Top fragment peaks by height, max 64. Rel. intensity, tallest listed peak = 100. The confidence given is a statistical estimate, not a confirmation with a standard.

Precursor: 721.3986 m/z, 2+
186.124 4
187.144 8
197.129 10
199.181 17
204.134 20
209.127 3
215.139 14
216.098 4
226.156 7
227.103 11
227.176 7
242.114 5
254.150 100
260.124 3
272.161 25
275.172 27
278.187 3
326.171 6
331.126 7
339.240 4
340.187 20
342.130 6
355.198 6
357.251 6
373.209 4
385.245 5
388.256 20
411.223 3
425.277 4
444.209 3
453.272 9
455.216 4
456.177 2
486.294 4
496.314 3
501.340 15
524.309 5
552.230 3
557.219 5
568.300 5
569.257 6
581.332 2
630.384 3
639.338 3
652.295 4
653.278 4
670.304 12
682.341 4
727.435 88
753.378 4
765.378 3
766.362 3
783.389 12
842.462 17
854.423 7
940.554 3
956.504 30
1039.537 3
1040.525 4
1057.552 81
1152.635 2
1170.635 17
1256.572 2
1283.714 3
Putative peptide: GTLITNDPELLAGK
Match confidence: 99%
Elemental formula: C63H108N16O22 | Monoisotopic mass: 1440.7824 Da | Mass error: +0.2 ppm | Share of listed intensity explained: 82% | Bonds covered: 11 of 13 | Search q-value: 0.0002 | Protein match: Aspartokinase (lysC, Q8KG73) | Position in protein: 295-308 | Neutral mass: 1440.783 Da | Residues whose order the peaks leave open: G1-T2, G13-K14
Interpreted peaks:
b3-H2O: 254.15
y7: 727.44
y10: 1057.55
y9: 956.50
y3: 275.17
b3: 272.16
y4: 388.26
internal-PEL: 340.19
y2: 204.13
y8: 842.46
internal-LI-CO: 199.18
y11: 1170.64
y5: 501.34
internal-TL: 215.14
internal-PE: 227.10
internal-TL-H2O: 197.13
internal-PELL: 453.27
internal-TL-CO: 187.14
internal-TND: 331.13
internal-LI: 227.18
internal-DPE: 342.13
a4: 357.25
b4: 385.25
internal-PELLA: 524.31
internal-DPEL: 455.22
y10-NH3: 1040.53
internal-TN: 216.10
y2-H2O: 186.12
b5: 486.29
y12: 1283.71
internal-ITND: 444.21
y6: 630.38
y10-H2O: 1039.54
internal-PELLAG: 581.33
y11-H2O: 1152.64

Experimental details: Sample source (organism): Chlorobaculum tepidum TLS. Label-free proteomics of the green sulfur bacterium Chlorobaculum tepidum at different metabolic states: sulfur production (10 h), start (20 h) and end (40 h) of sulfur consumption after incubation. Whole cell lysates and purified extracellular sulfur globules were analysed. Experimental condition: material: extracellular sulfur globules; time: 40 hours post incubation. enzyme=trypsin. Fragmentation technique: HCD.